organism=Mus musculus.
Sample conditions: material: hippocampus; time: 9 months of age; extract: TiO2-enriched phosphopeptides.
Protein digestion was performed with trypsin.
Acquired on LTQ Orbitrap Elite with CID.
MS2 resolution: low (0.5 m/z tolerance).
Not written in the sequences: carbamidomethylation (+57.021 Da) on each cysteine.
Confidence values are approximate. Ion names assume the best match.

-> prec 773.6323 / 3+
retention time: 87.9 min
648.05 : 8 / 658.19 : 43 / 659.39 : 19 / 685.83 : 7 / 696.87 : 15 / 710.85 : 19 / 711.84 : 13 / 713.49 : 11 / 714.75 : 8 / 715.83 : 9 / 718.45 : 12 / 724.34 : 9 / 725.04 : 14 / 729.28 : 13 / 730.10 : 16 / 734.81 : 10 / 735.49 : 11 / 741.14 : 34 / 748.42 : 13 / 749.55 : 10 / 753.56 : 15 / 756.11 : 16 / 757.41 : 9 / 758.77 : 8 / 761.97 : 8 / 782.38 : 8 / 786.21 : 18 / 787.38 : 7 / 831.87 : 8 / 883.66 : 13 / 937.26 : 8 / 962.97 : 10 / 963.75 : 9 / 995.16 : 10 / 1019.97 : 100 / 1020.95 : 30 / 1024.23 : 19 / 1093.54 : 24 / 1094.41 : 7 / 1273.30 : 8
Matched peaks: {"658.19": "y5", "786.21": "y6 +Q", "1019.97": "y16²⁺", "1273.30": "b10", "710.85": "b11²⁺ +F", "718.45": "b12-H3PO4²⁺", "782.38": "b13-H3PO4²⁺", "1024.23": "b17-H3PO4²⁺", "741.14": "precursor-H3PO4³⁺", "659.39": "y5+i", "787.38": "y6+i"}
Interpretation: LS[Phospho]DCS[Phospho]DYSGQFLQPEAWR 0.35; else LS[Phospho]DCSDYS[Phospho]GQFLQPEAWR 0.15; else LSDCS[Phospho]DYS[Phospho]GQFLQPEAWR 0.15; else LS[Phospho]DCSDY[Phospho]SGQFLQPEAWR 0.10; else other 0.25